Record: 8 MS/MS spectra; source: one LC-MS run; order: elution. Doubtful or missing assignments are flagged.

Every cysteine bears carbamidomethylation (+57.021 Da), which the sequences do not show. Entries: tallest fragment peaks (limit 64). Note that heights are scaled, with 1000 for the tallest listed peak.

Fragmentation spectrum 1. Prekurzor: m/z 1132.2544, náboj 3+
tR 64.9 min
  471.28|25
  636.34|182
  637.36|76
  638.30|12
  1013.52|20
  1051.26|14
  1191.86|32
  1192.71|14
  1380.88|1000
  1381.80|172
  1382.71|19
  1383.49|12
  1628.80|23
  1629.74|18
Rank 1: EEIAKQVN(deam)VVAKAMGTLGVSLSSCSVPGSKPTF as its M+2 isotope
Assignment confidence: uncertain
Lower-ranked matches: EEIAKQ(deam)VNVVAKAMGTLGVSLSSCSVPGSKPTF as its M+2 isotope (outside chance)
Assignments, assuming the first:
  471.28|25 <?>
  636.34|182 <y6>
  637.36|76 <y6 M+1>
  638.30|12 <?>
  1013.52|20 <?>
  1051.26|14 <?>
  1191.86|32 <?>
  1192.71|14 <?>
  1380.88|1000 <?>
  1381.80|172 <?>
  1382.71|19 <?>
  1383.49|12 <?>
  1628.80|23 <?>
  1629.74|18 <?>

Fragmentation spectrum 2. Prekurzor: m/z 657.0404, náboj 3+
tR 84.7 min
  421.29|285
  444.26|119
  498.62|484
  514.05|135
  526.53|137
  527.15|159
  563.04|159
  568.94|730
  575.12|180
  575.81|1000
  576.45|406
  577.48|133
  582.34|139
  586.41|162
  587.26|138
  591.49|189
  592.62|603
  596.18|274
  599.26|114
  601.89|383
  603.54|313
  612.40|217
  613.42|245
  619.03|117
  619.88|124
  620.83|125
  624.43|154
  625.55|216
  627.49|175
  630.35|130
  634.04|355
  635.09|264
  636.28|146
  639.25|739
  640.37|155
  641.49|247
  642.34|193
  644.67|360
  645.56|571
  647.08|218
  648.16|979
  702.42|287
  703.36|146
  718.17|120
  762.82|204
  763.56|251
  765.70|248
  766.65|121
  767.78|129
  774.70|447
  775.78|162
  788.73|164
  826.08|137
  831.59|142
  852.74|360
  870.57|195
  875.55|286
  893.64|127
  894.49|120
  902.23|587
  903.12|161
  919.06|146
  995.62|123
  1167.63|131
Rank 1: KTTLPGVVNGANNPAIRVF as its M+1 isotope
Assignment confidence: secure
Lower-ranked matches: -
Chemical formula: C88H146N26O25; Theoretical neutral mass: 1967.0952 Da; Bonds covered: 6 of 18; From protein: Acid sphingomyelinase-like phosphodiesterase 3b (SMPDL3B, Q92485)
Assignments:
  421.29|285 <y3>
  444.26|119 <b4>
  498.62|484 <?>
  514.05|135 <?>
  526.53|137 <?>
  527.15|159 <?>
  563.04|159 <?>
  568.94|730 <b17^3>
  575.12|180 <?>
  575.81|1000 <?>
  576.45|406 <?>
  577.48|133 <?>
  582.34|139 <?>
  586.41|162 <?>
  587.26|138 <?>
  591.49|189 <?>
  592.62|603 <?>
  596.18|274 <?>
  599.26|114 <?>
  601.89|383 <b18^3>
  603.54|313 <?>
  612.40|217 <?>
  613.42|245 <?>
  619.03|117 <?>
  619.88|124 <?>
  620.83|125 <?>
  624.43|154 <?>
  625.55|216 <?>
  627.49|175 <?>
  630.35|130 <?>
  634.04|355 <b13^2>
  635.09|264 <?>
  636.28|146 <?>
  639.25|739 <?>
  640.37|155 <?>
  641.49|247 <?>
  642.34|193 <?>
  644.67|360 <?>
  645.56|571 <?>
  647.08|218 <?>
  648.16|979 <?>
  702.42|287 <y6>
  703.36|146 <y6 M+1>
  718.17|120 <b15^2>
  762.82|204 <?>
  763.56|251 <?>
  765.70|248 <?>
  766.65|121 <?>
  767.78|129 <?>
  774.70|447 <b16^2>
  775.78|162 <?>
  788.73|164 <?>
  826.08|137 <?>
  831.59|142 <?>
  852.74|360 <b17^2>
  870.57|195 <?>
  875.55|286 <?>
  893.64|127 <?>
  894.49|120 <?>
  902.23|587 <b18^2>
  903.12|161 <?>
  919.06|146 <?>
  995.62|123 <?>
  1167.63|131 <?>

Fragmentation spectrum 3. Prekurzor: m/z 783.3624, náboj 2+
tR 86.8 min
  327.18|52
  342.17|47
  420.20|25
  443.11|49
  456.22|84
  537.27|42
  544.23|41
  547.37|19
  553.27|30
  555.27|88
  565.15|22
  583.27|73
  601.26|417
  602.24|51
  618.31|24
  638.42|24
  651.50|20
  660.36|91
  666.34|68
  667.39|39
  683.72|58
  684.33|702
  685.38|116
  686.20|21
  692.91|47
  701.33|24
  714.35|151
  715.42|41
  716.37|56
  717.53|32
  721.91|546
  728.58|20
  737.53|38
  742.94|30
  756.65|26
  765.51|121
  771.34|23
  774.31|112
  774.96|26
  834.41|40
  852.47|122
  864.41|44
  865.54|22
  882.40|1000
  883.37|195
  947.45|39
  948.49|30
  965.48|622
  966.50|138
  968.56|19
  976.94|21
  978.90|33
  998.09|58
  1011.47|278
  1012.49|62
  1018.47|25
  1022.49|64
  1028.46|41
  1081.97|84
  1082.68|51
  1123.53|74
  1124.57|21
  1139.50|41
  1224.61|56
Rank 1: DLPTQEPALGTTCY
Assignment confidence: secure
Lower-ranked matches: -
Chemical formula: C67H104N16O25S; Theoretical neutral mass: 1564.7079 Da; Bonds covered: 8 of 13; From protein: Prostate-specific antigen (KLK3, P07288); Specificity: one end was not made by the enzyme
Assignments:
  327.18|52 <?>
  342.17|47 <y2>
  420.20|25 <?>
  443.11|49 <y3>
  456.22|84 <?>
  537.27|42 <b5-H2O>
  544.23|41 <y4>
  547.37|19 <?>
  553.27|30 <?>
  555.27|88 <b5>
  565.15|22 <?>
  583.27|73 <y5-H2O>
  601.26|417 <y5>
  602.24|51 <y5 M+1>
  618.31|24 <?>
  638.42|24 <?>
  651.50|20 <?>
  660.36|91 <?>
  666.34|68 <b6-H2O>
  667.39|39 <?>
  683.72|58 <?>
  684.33|702 <b6>
  685.38|116 <b6 M+1>
  686.20|21 <?>
  692.91|47 <?>
  701.33|24 <?>
  714.35|151 <y6>
  715.42|41 <y6 M+1>
  716.37|56 <?>
  717.53|32 <?>
  721.91|546 <?>
  728.58|20 <?>
  737.53|38 <?>
  742.94|30 <?>
  756.65|26 <?>
  765.51|121 <?>
  771.34|23 <?>
  774.31|112 <parent-H2O^2>
  774.96|26 <?>
  834.41|40 <b8-H2O>
  852.47|122 <b8>
  864.41|44 <y8-H2O>
  865.54|22 <y8-H2O M+1>
  882.40|1000 <y8>
  883.37|195 <y8 M+1>
  947.45|39 <b9-H2O>
  948.49|30 <?>
  965.48|622 <b9>
  966.50|138 <b9 M+1>
  968.56|19 <?>
  976.94|21 <?>
  978.90|33 <?>
  998.09|58 <?>
  1011.47|278 <y9>
  1012.49|62 <y9 M+1>
  1018.47|25 <?>
  1022.49|64 <b10>
  1028.46|41 <?>
  1081.97|84 <?>
  1082.68|51 <?>
  1123.53|74 <b11>
  1124.57|21 <b11 M+1>
  1139.50|41 <y10>
  1224.61|56 <b12>

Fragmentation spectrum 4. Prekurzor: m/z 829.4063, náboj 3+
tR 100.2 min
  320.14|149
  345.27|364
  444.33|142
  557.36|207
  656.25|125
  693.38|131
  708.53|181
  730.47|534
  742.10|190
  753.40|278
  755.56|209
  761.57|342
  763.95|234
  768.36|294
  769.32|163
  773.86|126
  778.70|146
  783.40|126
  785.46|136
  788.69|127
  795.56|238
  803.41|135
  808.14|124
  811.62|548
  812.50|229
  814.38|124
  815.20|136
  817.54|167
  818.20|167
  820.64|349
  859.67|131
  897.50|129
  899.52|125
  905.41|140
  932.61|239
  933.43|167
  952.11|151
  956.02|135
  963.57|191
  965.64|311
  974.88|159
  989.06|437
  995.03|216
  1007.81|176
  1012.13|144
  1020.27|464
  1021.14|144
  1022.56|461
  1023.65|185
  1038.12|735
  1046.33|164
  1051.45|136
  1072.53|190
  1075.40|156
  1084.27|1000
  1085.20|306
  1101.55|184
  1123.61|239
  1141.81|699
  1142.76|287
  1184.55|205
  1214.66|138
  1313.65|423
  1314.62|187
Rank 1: LDKVQALEEANN(deam)DLENKIQDW
Assignment confidence: uncertain
Lower-ranked matches: LDKVQALEEAN(deam)NDLENKIQDW (uncertain); LDKVQALEEANNDLEN(deam)KIQDW (outside chance)
The fragments leave the site open.
From protein: Keratin, type I cytoskeletal 9 (KRT9, P35527)
Assignments, assuming the first:
  320.14|149 <y2>
  345.27|364 <y5^2>
  444.33|142 <?>
  557.36|207 <?>
  656.25|125 <?>
  693.38|131 <?>
  708.53|181 <?>
  730.47|534 <?>
  742.10|190 <?>
  753.40|278 <?>
  755.56|209 <?>
  761.57|342 <b20^3>
  763.95|234 <?>
  768.36|294 <b7>
  769.32|163 <b7 M+1>
  773.86|126 <?>
  778.70|146 <?>
  783.40|126 <?>
  785.46|136 <y6-H2O>
  788.69|127 <?>
  795.56|238 <y13^2>
  803.41|135 <y6>
  808.14|124 <?>
  811.62|548 <?>
  812.50|229 <?>
  814.38|124 <?>
  815.20|136 <?>
  817.54|167 <?>
  818.20|167 <?>
  820.64|349 <?>
  859.67|131 <?>
  897.50|129 <b8>
  899.52|125 <b16^2>
  905.41|140 <?>
  932.61|239 <y7>
  933.43|167 <y7 M+1>
  952.11|151 <y16^2>
  956.02|135 <?>
  963.57|191 <b17^2>
  965.64|311 <?>
  974.88|159 <?>
  989.06|437 <?>
  995.03|216 <?>
  1007.81|176 <?>
  1012.13|144 <?>
  1020.27|464 <b18^2>
  1021.14|144 <?>
  1022.56|461 <?>
  1023.65|185 <?>
  1038.12|735 <?>
  1046.33|164 <?>
  1051.45|136 <?>
  1072.53|190 <?>
  1075.40|156 <?>
  1084.27|1000 <b19^2>
  1085.20|306 <?>
  1101.55|184 <?>
  1123.61|239 <?>
  1141.81|699 <b20^2>
  1142.76|287 <?>
  1184.55|205 <?>
  1214.66|138 <?>
  1313.65|423 <?>
  1314.62|187 <?>

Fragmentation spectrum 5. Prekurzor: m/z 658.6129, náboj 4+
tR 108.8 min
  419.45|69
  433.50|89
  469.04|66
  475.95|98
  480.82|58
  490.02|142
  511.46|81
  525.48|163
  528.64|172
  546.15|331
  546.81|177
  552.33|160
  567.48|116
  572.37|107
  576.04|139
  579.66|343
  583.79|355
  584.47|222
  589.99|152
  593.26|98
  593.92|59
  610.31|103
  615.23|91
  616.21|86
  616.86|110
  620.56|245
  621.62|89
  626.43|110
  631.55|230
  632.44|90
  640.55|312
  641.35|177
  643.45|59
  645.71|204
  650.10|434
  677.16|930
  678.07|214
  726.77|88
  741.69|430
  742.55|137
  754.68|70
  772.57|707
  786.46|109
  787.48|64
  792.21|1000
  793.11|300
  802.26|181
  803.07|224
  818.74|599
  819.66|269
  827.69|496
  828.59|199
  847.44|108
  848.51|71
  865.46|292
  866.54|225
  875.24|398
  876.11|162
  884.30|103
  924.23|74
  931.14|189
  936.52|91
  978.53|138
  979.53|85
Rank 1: LWHN(deam)ITVIATEINNPKQSSRVPL
Assignment confidence: probable
Lower-ranked matches: -
Chemical formula: C118H191N33O35; Theoretical neutral mass: 2630.4180 Da; Bonds covered: 8 of 22; From protein: Cadherin-6 (CDH6, P55285)
Assignments:
  419.45|69 <?>
  433.50|89 <b7^2>
  469.04|66 <?>
  475.95|98 <?>
  480.82|58 <?>
  490.02|142 <b8^2>
  511.46|81 <?>
  525.48|163 <b9^2>
  528.64|172 <?>
  546.15|331 <?>
  546.81|177 <?>
  552.33|160 <b4>
  567.48|116 <?>
  572.37|107 <?>
  576.04|139 <b10^2>
  579.66|343 <?>
  583.79|355 <?>
  584.47|222 <?>
  589.99|152 <?>
  593.26|98 <?>
  593.92|59 <?>
  610.31|103 <?>
  615.23|91 <?>
  616.21|86 <?>
  616.86|110 <?>
  620.56|245 <y11^2>
  621.62|89 <?>
  626.43|110 <?>
  631.55|230 <?>
  632.44|90 <?>
  640.55|312 <b11^2>
  641.35|177 <?>
  643.45|59 <?>
  645.71|204 <?>
  650.10|434 <?>
  677.16|930 <y12^2>
  678.07|214 <?>
  726.77|88 <?>
  741.69|430 <y13^2>
  742.55|137 <?>
  754.68|70 <?>
  772.57|707 <?>
  786.46|109 <y7>
  787.48|64 <y7 M+1>
  792.21|1000 <y14^2>
  793.11|300 <?>
  802.26|181 <?>
  803.07|224 <?>
  818.74|599 <?>
  819.66|269 <?>
  827.69|496 <y15^2>
  828.59|199 <?>
  847.44|108 <b7-H2O>
  848.51|71 <?>
  865.46|292 <b7>
  866.54|225 <?>
  875.24|398 <?>
  876.11|162 <?>
  884.30|103 <y16^2>
  924.23|74 <?>
  931.14|189 <?>
  936.52|91 <?>
  978.53|138 <b8>
  979.53|85 <b8 M+1>

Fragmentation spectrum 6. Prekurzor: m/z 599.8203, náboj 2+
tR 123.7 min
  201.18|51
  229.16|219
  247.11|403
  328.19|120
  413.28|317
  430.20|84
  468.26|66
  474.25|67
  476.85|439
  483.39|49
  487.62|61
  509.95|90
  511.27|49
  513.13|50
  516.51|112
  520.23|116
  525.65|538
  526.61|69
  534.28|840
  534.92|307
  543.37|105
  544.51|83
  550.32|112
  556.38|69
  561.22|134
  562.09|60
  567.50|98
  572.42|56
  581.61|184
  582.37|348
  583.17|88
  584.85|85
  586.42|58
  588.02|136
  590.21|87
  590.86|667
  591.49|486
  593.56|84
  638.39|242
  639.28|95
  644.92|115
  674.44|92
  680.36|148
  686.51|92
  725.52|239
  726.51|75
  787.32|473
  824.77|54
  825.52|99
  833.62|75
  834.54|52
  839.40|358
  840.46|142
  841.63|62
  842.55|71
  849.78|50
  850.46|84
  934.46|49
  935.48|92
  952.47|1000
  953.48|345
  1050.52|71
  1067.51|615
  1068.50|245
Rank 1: Q(deam)PLANLSNLDL
Assignment confidence: uncertain
Lower-ranked matches: QPLAN(deam)LSNLDL (uncertain)
The fragments leave the site open.
From protein: Vasorin (VASN, Q6EMK4)
Assignments, assuming the first:
  201.18|51 <?>
  229.16|219 <y2-H2O>
  247.11|403 <y2>
  328.19|120 <?>
  413.28|317 <?>
  430.20|84 <?>
  468.26|66 <?>
  474.25|67 <y4>
  476.85|439 <?>
  483.39|49 <?>
  487.62|61 <?>
  509.95|90 <?>
  511.27|49 <?>
  513.13|50 <?>
  516.51|112 <?>
  520.23|116 <?>
  525.65|538 <?>
  526.61|69 <?>
  534.28|840 <?>
  534.92|307 <?>
  543.37|105 <?>
  544.51|83 <?>
  550.32|112 <?>
  556.38|69 <?>
  561.22|134 <y5>
  562.09|60 <y5 M+1>
  567.50|98 <?>
  572.42|56 <?>
  581.61|184 <?>
  582.37|348 <?>
  583.17|88 <?>
  584.85|85 <?>
  586.42|58 <?>
  588.02|136 <?>
  590.21|87 <?>
  590.86|667 <parent-H2O^2>
  591.49|486 <?>
  593.56|84 <?>
  638.39|242 <b6>
  639.28|95 <b6 M+1>
  644.92|115 <?>
  674.44|92 <y6>
  680.36|148 <?>
  686.51|92 <?>
  725.52|239 <?>
  726.51|75 <?>
  787.32|473 <?>
  824.77|54 <?>
  825.52|99 <?>
  833.62|75 <?>
  834.54|52 <?>
  839.40|358 <b8>
  840.46|142 <b8 M+1>
  841.63|62 <?>
  842.55|71 <y8-NH3>
  849.78|50 <?>
  850.46|84 <?>
  934.46|49 <b9-H2O>
  935.48|92 <b9-NH3>
  952.47|1000 <b9>
  953.48|345 <b9 M+1>
  1050.52|71 <b10-NH3>
  1067.51|615 <b10>
  1068.50|245 <b10 M+1>

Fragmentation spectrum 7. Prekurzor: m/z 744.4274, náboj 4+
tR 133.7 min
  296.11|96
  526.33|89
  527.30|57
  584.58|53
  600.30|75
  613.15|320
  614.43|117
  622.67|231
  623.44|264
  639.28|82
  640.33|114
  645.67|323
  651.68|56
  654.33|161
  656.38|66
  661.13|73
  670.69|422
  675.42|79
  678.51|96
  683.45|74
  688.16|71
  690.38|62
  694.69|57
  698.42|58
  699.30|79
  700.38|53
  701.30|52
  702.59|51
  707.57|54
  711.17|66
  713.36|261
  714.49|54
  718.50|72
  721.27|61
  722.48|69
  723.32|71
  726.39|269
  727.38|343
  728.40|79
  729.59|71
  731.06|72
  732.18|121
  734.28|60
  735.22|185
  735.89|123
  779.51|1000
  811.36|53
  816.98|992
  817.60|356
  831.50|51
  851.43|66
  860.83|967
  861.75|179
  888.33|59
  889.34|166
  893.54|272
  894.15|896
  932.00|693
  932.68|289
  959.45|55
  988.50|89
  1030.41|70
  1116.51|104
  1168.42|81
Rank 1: VAKQTKGKIVDLLKNLDSNAVVIMVNY as its M+1 isotope
Assignment confidence: probable
Lower-ranked matches: -
Chemical formula: C133H229N35O39S; Theoretical neutral mass: 2972.6733 Da; Bonds covered: 8 of 26; From protein: Plasma serine protease inhibitor (SERPINA5, P05154)
Assignments:
  296.11|96 <y2>
  526.33|89 <y4>
  527.30|57 <?>
  584.58|53 <?>
  600.30|75 <?>
  613.15|320 <?>
  614.43|117 <?>
  622.67|231 <b17^3>
  623.44|264 <?>
  639.28|82 <y5>
  640.33|114 <?>
  645.67|323 <?>
  651.68|56 <?>
  654.33|161 <?>
  656.38|66 <b6>
  661.13|73 <?>
  670.69|422 <?>
  675.42|79 <?>
  678.51|96 <?>
  683.45|74 <?>
  688.16|71 <?>
  690.38|62 <?>
  694.69|57 <?>
  698.42|58 <?>
  699.30|79 <?>
  700.38|53 <?>
  701.30|52 <?>
  702.59|51 <?>
  707.57|54 <?>
  711.17|66 <?>
  713.36|261 <b7>
  714.49|54 <b7 M+1>
  718.50|72 <?>
  721.27|61 <?>
  722.48|69 <?>
  723.32|71 <?>
  726.39|269 <?>
  727.38|343 <?>
  728.40|79 <?>
  729.59|71 <?>
  731.06|72 <?>
  732.18|121 <?>
  734.28|60 <?>
  735.22|185 <?>
  735.89|123 <?>
  779.51|1000 <b22^3>
  811.36|53 <?>
  816.98|992 <b23^3>
  817.60|356 <?>
  831.50|51 <?>
  851.43|66 <?>
  860.83|967 <b24^3>
  861.75|179 <?>
  888.33|59 <?>
  889.34|166 <?>
  893.54|272 <b25^3>
  894.15|896 <?>
  932.00|693 <b26^3>
  932.68|289 <?>
  959.45|55 <?>
  988.50|89 <?>
  1030.41|70 <?>
  1116.51|104 <?>
  1168.42|81 <b22^2>

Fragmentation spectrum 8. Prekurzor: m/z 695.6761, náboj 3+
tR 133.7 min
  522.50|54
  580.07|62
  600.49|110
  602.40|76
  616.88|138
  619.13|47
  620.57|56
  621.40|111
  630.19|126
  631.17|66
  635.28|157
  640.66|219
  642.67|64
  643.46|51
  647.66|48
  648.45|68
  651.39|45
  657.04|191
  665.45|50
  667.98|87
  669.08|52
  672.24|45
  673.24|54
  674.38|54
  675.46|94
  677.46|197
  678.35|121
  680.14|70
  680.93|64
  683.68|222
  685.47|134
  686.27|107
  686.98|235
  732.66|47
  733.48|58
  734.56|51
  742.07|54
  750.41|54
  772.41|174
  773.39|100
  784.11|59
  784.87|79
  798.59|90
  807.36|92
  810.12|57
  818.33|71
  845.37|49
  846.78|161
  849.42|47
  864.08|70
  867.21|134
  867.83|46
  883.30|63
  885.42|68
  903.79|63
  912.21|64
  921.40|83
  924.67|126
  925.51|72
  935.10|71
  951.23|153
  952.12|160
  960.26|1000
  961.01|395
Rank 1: QSAHPATVEDYIGILHDAF as its M+1 isotope
Assignment confidence: secure
Lower-ranked matches: -
Chemical formula: C94H138N24O30; Theoretical neutral mass: 2083.0011 Da; Bonds covered: 9 of 18; From protein: Solute carrier family 12 member 3 (SLC12A3, P55017)
Assignments:
  522.50|54 <?>
  580.07|62 <?>
  600.49|110 <b11^2>
  602.40|76 <y5>
  616.88|138 <?>
  619.13|47 <?>
  620.57|56 <?>
  621.40|111 <?>
  630.19|126 <?>
  631.17|66 <?>
  635.28|157 <?>
  640.66|219 <?>
  642.67|64 <?>
  643.46|51 <?>
  647.66|48 <?>
  648.45|68 <?>
  651.39|45 <?>
  657.04|191 <b12^2>
  665.45|50 <?>
  667.98|87 <?>
  669.08|52 <?>
  672.24|45 <?>
  673.24|54 <?>
  674.38|54 <?>
  675.46|94 <?>
  677.46|197 <?>
  678.35|121 <?>
  680.14|70 <?>
  680.93|64 <?>
  683.68|222 <?>
  685.47|134 <b13^2>
  686.27|107 <?>
  686.98|235 <?>
  732.66|47 <?>
  733.48|58 <?>
  734.56|51 <?>
  742.07|54 <?>
  750.41|54 <?>
  772.41|174 <y7>
  773.39|100 <y7 M+1>
  784.11|59 <?>
  784.87|79 <?>
  798.59|90 <b15^2>
  807.36|92 <?>
  810.12|57 <?>
  818.33|71 <?>
  845.37|49 <?>
  846.78|161 <?>
  849.42|47 <?>
  864.08|70 <?>
  867.21|134 <b16^2>
  867.83|46 <?>
  883.30|63 <?>
  885.42|68 <y8>
  903.79|63 <?>
  912.21|64 <?>
  921.40|83 <b9>
  924.67|126 <b17^2>
  925.51|72 <?>
  935.10|71 <?>
  951.23|153 <?>
  952.12|160 <?>
  960.26|1000 <b18^2>
  961.01|395 <?>

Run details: This sample is of Homo sapiens origin. Sample conditions: method: Orbitrap Fusion Lumos, chymotrypsin digest, CID. Digestion of the proteins employed chymotrypsin. Dissociation method: CID. MS2 resolution: low (0.5 m/z tolerance).